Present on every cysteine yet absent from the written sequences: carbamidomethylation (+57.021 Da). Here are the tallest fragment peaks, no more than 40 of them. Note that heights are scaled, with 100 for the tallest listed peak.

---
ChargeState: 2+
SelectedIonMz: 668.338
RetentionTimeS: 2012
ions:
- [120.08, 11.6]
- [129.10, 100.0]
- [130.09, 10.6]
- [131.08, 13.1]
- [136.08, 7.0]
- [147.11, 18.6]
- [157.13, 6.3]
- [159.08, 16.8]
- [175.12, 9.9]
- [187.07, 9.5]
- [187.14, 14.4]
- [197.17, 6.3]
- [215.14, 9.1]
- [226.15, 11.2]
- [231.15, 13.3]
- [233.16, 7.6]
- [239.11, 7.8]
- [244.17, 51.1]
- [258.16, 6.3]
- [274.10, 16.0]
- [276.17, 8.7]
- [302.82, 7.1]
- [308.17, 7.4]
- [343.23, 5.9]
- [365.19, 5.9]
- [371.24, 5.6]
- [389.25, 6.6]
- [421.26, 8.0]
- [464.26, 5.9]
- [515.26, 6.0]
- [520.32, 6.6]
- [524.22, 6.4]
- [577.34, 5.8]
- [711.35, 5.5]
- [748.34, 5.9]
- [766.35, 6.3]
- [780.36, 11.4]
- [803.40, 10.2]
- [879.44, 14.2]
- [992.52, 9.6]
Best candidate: KFIEGNNHTLY
Confidence: fairly confident
Bonds covered: 3 of 10; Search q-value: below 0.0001; From protein: Cytochrome D ubiquinol oxidase subunit II (cydB, B4ESR4); Protein's organism: Proteus mirabilis; Neutral mass: 1334.661 Da; Order not shown by the fragments: K1-F2, E4-N7, H8-Y11
Marked peaks:
immonium F: 120.08
immonium Y: 136.08
b2-H2O: 258.16
b2: 276.17
b3-H2O: 371.24
b3: 389.25
y4-H2O: 515.26
b7: 803.40
Probable co-eluting peptide: SADAAGVHAVIVPK [z=2] - y1 147.11, b2 159.08, y2 244.17, b3 274.10, y3 343.23, b9 780.36, b10 879.44

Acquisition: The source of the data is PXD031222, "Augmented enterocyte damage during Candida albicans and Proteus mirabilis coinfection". Species in the dataset: Candida albicans and Proteus mirabilis HI4320. Sample details: strain: HI4320; medium: KBM cell culture medium; treatment: none (unconditioned medium); time: 5 h. Protease: trypsin. MS/MS acquired on Q Exactive HF.